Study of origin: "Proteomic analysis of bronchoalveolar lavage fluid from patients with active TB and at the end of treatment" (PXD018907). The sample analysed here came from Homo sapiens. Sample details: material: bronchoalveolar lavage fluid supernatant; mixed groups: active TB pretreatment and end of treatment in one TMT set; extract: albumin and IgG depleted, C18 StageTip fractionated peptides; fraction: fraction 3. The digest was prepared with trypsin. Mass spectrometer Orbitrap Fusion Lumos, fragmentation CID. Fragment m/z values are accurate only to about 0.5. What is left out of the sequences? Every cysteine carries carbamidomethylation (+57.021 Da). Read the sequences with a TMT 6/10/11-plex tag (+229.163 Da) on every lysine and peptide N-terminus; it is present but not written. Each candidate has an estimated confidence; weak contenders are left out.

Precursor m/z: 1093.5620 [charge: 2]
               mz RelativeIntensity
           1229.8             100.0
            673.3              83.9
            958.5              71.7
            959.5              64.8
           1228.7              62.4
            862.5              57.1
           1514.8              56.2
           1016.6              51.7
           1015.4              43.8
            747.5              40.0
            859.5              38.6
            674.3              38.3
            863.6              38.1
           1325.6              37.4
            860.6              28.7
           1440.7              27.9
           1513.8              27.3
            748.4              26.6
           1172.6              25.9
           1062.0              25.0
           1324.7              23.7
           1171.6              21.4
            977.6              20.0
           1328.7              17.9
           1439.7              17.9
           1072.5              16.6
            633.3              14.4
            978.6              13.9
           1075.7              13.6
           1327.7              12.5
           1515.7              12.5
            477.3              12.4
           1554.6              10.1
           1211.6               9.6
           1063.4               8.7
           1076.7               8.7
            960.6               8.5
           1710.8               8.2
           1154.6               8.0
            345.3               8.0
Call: DVNDWVGPPN[Deamidated]DNGVTK (prob. 0.98)
Chemical formula: C90[13C]8H150N22[15N]2O32
Calculated monoisotopic mass: 2185.1057 Da
Share of listed intensity explained: 55%
Cleavages seen: 10 of 15
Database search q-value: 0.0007
Protein: Alpha-amylase 1A (AMY1A, P0DUB6)
Location: 368-383
Neutral mass: 2185.109 Da
Annotation: 477.3: y2, 633.3: y4, 747.5: y5, 862.5: y6, 977.6: y7, 1171.6: y9, 1228.7: y10, 1327.7: y11, 1513.8: y12, 345.3: b1, 673.3: b4, 859.5: b5, 958.5: b6, 1015.4: b7, 1324.7: b10, 1439.7: b11, 1154.6: y9-NH3, 1211.6: y10-NH3, 674.3: b4 13C, 863.6: y6 13C, 978.6: y7 13C